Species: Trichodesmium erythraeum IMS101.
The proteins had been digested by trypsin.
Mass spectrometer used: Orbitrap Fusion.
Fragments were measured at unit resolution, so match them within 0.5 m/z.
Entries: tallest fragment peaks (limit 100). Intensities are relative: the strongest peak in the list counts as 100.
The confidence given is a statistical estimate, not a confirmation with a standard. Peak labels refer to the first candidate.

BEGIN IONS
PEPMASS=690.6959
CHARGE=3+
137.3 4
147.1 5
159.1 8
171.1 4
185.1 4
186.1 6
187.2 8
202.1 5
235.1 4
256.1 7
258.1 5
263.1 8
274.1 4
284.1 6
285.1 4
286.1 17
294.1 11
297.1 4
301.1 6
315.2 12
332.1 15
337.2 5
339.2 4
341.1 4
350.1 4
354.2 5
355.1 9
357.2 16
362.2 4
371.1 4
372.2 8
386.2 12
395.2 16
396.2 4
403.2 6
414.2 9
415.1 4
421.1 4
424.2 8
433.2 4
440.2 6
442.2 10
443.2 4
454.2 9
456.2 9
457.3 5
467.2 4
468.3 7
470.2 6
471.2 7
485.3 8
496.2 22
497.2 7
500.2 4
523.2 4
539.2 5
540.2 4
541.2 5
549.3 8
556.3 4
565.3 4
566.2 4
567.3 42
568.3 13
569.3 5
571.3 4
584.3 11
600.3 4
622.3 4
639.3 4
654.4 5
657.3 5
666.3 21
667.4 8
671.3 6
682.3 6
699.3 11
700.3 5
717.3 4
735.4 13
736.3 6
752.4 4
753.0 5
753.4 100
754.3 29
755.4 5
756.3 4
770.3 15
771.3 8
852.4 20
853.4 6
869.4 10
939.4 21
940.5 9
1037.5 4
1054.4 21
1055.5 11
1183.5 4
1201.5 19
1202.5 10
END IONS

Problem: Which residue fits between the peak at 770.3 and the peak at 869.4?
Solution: A residue mass of 99.1, that of valine (V), matches the observed gap of 99.1.

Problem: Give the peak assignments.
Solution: 147.1 (y1 +K), 294.1 (y2 +F), 395.2 (y3 +T), 496.2 (y4 +T), 567.3 (y5 +A), 666.3 (y6 +V), 753.4 (y7 +S), 852.4 (y8 +V), 939.4 (y9 +S), 1054.4 (y10 +D), 1201.5 (y11 +F), 315.2 (b3 +LSN), 414.2 (b4 +V), 485.3 (b5 +A), 584.3 (b6 +V), 699.3 (b7 +D), 770.3 (b8 +A), 869.4 (b9 +V), 549.3 (y5-H2O), 297.1 (b3-H2O), 467.2 (b5-H2O), 682.3 (b7-NH3), 386.2 (a4), 497.2 (y4 13C), 568.3 (y5 13C), 667.4 (y6 13C), 700.3 (b7 13C), 754.3 (y7 13C), 771.3 (b8 13C), 853.4 (y8 13C), 940.5 (y9 13C), 1055.5 (y10 13C), 1202.5 (y11 13C)

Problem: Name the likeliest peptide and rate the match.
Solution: LSNVAVDAVFDSVSVATTFK
Probability correct: 0.99